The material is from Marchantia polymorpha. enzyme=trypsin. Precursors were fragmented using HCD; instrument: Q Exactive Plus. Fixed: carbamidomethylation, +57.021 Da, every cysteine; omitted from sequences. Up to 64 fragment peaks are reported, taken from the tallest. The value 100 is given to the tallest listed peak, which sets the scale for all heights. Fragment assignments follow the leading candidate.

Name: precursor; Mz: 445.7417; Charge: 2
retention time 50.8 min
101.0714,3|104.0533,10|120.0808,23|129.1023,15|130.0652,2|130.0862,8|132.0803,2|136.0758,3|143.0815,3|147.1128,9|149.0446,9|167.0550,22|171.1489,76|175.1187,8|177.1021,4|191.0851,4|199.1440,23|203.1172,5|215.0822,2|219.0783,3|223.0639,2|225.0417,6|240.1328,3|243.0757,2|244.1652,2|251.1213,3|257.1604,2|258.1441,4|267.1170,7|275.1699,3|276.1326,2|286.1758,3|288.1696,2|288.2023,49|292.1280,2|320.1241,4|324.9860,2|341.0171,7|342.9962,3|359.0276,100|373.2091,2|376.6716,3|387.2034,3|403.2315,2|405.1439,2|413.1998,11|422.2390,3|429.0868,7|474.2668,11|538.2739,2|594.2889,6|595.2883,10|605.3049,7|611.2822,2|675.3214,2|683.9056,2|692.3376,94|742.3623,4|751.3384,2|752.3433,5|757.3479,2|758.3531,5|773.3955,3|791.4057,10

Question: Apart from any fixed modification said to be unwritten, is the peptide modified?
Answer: No, none.

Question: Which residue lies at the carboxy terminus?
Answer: That is arginine (R).

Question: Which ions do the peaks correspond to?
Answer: immonium M at 104.05, a2 at 171.15, y1 at 175.12, internal SM-CO at 191.09, b2 at 199.14, internal SM at 219.08, b3 at 286.18, y2 at 288.20, y7-H2O^2+ at 387.20, y3 at 403.23, internal SMAD at 405.14, y4 at 474.27, y5 at 605.30, y6 at 692.34, y7-H2O at 773.40, y7 at 791.41

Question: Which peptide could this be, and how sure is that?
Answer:
- VVSMADLR: 0.99

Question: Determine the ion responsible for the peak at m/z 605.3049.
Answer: That peak, m/z 605.3049, is y5: the last 5 residues (MADLR), charge 1+.

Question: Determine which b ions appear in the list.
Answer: b2 and b3.